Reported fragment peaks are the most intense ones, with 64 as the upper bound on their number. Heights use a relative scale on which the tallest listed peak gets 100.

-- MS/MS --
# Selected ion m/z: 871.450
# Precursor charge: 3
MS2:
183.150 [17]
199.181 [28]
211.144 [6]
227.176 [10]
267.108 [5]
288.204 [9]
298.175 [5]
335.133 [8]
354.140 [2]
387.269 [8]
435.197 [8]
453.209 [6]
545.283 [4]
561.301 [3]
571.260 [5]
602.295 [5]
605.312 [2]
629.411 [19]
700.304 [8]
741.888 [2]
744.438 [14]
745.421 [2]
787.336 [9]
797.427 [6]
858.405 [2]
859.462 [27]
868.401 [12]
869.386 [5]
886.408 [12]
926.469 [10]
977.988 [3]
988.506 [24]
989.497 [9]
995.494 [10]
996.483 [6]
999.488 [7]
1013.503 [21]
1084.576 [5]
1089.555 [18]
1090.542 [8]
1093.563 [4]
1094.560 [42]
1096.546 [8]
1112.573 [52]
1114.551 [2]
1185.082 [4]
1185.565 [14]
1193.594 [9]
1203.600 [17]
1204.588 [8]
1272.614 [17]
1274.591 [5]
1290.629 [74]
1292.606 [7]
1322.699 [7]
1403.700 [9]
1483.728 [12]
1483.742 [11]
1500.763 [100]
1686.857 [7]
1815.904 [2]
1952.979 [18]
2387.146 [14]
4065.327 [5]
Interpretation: IIGNYVHESVPISNTEDDNKVIR 0.99
Mods: none
Molecular formula: C113H182N32O39
Monoisotopic mass: 2611.3242 Da
Backbone bonds with an ion: 17 of 22
Protein match: serine--tRNA ligase (BJF96_g4712, A0A2J8DV40)
Protein's organism: Verticillium dahliae
Precursor neutral mass: 2611.328 Da
Identified fragments: 288.204 y2, 387.269 y3, 629.411 y5, 744.438 y6, 859.462 y7, 988.506 y8, 1089.555 y9, 545.283 y9(2+), 1203.600 y10, 602.295 y10(2+), 1290.629 y11, 1403.700 y12, 1500.763 y13, 1686.857 y15, 1815.904 y16, 1952.979 y17, 1193.594 y21(2+), 227.176 b2, 561.301 b5, 797.427 b7, 926.469 b8, 1013.503 b9, 1112.573 b10, 605.312 b11(2+), 1322.699 b12, 1185.565 y10-H2O, 1272.614 y11-H2O, 1483.742 y13-NH3, 741.888 y13-H2O(2+), 1185.082 y21-NH3(2+), 995.494 b9-H2O, 996.483 b9-NH3, 1094.560 b10-H2O, 199.181 a2, 1084.576 a10, 183.150 int. PI-CO, 211.144 int. PI, 267.108 int. HE, 298.175 int. PIS, 335.133 int. GNY, 354.140 int. HES, 453.209 int. VHES

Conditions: The sample material stems from Verticillium dahliae JR2. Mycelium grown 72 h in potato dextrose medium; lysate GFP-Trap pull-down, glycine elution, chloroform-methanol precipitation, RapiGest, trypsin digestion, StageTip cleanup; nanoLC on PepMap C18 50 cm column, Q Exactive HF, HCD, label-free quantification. Proteolytic enzyme: trypsin. Instrument for these spectra: Q Exactive HF. Fragment peaks have been charge-reduced to 1+ wherever their charge could be determined.